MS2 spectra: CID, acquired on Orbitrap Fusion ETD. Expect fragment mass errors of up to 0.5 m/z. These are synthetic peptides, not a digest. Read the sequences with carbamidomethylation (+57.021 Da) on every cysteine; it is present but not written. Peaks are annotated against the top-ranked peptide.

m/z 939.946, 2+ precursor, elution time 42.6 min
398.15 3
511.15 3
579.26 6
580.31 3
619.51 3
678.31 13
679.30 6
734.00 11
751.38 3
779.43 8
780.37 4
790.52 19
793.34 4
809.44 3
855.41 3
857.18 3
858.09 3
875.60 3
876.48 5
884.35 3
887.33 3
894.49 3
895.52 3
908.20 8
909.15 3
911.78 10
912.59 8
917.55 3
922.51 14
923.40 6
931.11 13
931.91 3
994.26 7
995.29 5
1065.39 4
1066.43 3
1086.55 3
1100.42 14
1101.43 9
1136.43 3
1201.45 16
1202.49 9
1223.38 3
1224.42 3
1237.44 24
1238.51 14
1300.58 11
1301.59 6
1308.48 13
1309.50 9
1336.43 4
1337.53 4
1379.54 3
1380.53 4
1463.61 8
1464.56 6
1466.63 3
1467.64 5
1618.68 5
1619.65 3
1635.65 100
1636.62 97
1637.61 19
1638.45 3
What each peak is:
| m/z | ion |
|---|---|
| 579.26 | y5 |
| 678.31 | y6 |
| 793.34 | y7 |
| 1100.42 | y9 |
| 1237.44 | y10 |
| 1308.48 | y11 |
| 1379.54 | y12 |
| 1466.63 | y13 |
| 734.00 | y13++ |
| 790.52 | y14++ |
| 779.43 | b7 |
| 1086.55 | b9 |
| 1201.45 | b10 |
| 1300.58 | b11 |
| 1463.61 | b12 |
| 1635.65 | b14 |
| 398.15 | y4-H2O |
| 1618.68 | b14-NH3 |
| 751.38 | a7 |
| 931.11 | precursor-H2O++ |
| 580.31 | y5 iso1 |
| 679.30 | y6 iso1 |
| 780.37 | b7 iso1 |
| 1101.43 | y9 iso1 |
| 1202.49 | b10 iso1 |
| 1238.51 | y10 iso1 |
| 1301.59 | b11 iso1 |
| 1309.50 | y11 iso1 |
| 1464.56 | b12 iso1 |
| 1619.65 | b14-NH3 iso1 |
| 1636.62 | b14 iso1 |
Assignment: WLLSAAHCFDVYGDPK (0.99)
Chemical formula: C87H123N21O24S | Theoretical neutral mass: 1877.8771 Da | Share of listed intensity explained: 74% | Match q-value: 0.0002 | Observed mass: 1877.877 Da